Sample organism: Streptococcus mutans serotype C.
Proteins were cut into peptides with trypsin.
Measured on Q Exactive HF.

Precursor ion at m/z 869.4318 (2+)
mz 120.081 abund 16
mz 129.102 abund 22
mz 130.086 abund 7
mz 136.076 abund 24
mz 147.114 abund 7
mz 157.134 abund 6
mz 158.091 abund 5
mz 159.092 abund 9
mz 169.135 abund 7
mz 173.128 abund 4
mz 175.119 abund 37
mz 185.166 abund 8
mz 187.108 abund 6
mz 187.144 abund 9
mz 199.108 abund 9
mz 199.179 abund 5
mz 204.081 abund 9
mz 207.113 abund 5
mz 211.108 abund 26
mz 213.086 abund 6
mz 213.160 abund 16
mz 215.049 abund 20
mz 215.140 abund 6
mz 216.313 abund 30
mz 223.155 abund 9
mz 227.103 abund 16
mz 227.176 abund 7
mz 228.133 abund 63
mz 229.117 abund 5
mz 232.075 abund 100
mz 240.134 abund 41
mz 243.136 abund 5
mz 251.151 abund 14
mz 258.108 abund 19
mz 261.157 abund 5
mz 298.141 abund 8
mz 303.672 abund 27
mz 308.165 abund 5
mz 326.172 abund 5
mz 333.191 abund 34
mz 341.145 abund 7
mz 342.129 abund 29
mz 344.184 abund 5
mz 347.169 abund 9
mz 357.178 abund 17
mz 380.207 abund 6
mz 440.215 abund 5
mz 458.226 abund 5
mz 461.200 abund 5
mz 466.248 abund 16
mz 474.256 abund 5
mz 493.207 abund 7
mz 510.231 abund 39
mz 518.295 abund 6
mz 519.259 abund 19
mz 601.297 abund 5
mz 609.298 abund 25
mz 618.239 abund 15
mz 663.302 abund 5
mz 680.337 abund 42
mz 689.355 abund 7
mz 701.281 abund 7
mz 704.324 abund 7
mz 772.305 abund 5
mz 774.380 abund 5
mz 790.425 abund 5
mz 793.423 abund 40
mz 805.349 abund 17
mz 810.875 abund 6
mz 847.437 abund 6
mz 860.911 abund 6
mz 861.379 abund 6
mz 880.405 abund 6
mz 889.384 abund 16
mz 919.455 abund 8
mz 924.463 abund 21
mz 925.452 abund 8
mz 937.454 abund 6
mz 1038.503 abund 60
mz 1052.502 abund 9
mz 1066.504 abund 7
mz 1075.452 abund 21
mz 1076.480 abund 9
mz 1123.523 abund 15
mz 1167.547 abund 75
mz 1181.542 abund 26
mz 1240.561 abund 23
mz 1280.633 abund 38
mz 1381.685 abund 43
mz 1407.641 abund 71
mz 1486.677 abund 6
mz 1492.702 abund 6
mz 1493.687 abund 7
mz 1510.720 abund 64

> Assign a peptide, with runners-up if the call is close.
VQETLENMLAVYGDR, 0.99

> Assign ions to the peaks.
imm(Y) = 136.076, y1-NH3+ = 158.091, y1+ = 175.119, TL-CO internal = 187.144, b2-NH3+ = 211.108, TL internal = 215.140, b2+ = 228.133, LE internal = 243.136, QE internal = 258.108, ETL-H2O internal = 326.172, ETL internal = 344.184, y3+ = 347.169, b3+ = 357.178, b4-H2O+ = 440.215, b4+ = 458.226, y4-NH3+ = 493.207, y4+ = 510.231, y5+ = 609.298, y6+ = 680.337, y7+ = 793.423, precursor-NH3++ = 860.911, y8+ = 924.463, y9+ = 1038.503, y10+ = 1167.547, y11+ = 1280.633, y12+ = 1381.685, y13-H2O+ = 1492.702, y13-NH3+ = 1493.687, y13+ = 1510.720

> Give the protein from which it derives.
Ribosomal RNA small subunit methyltransferase I (rsmI, A0AAX1K2L7), residues 177 to 191.